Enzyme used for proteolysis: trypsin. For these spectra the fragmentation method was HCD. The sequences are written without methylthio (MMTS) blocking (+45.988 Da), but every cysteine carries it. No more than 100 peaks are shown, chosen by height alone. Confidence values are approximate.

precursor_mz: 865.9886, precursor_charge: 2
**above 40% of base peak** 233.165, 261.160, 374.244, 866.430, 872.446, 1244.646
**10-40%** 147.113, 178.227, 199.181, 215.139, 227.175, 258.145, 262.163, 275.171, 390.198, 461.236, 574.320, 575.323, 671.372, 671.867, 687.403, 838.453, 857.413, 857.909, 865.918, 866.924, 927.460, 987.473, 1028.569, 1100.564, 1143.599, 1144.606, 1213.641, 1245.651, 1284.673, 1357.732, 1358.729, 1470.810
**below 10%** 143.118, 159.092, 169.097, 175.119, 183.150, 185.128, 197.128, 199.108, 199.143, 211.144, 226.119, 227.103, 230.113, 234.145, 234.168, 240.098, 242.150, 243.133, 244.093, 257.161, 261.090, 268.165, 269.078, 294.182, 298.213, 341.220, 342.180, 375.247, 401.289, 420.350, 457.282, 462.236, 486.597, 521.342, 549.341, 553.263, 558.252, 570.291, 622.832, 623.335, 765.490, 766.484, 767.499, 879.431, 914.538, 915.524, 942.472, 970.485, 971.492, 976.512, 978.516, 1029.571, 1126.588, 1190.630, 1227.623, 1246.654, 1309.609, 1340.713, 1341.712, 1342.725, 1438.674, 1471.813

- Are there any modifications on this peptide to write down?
  Yes, it carries deamidation on N6.

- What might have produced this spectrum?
  IFLLTN(+0.98)NNLLLADQK (prob. 0.90)

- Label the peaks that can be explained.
  147.113 y1, 185.128 int(LA), 197.128 int(LT-H2O), 199.181 int(LL-CO), 215.139 int(LT), 227.175 int(LL), 233.165 a2, 234.168 a2 13C, 244.093 int(DQ), 257.161 y2-H2O, 258.145 y2-NH3, 261.160 b2, 262.163 b2 13C, 275.171 y2, 298.213 int(LLA), 341.220 int(NLL), 342.180 int(NNL), 374.244 b3, 375.247 b3 13C, 390.198 y3, 461.236 y4, 462.236 y4 13C, 574.320 y5, 575.323 y5 13C, 622.832 y11++, 623.335 y11++ 13C, 687.403 y6, 914.538 y8, 1028.569 y9, 1029.571 y9 13C, 1143.599 y10, 1144.606 y10 13C, 1227.623 y11-NH3, 1244.646 y11, 1245.651 y11 13C, 1246.654 y11 13C2, 1340.713 y12-NH3, 1341.712 y12-NH3 13C, 1342.725 y12-NH3 13C2, 1357.732 y12, 1358.729 y12 13C, 1470.810 y13, 1471.813 y13 13C

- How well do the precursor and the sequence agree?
  Using the theoretical m/z of 865.9880, one obtains an error of +0.7 ppm.

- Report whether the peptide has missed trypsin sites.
  Missed sites: 0.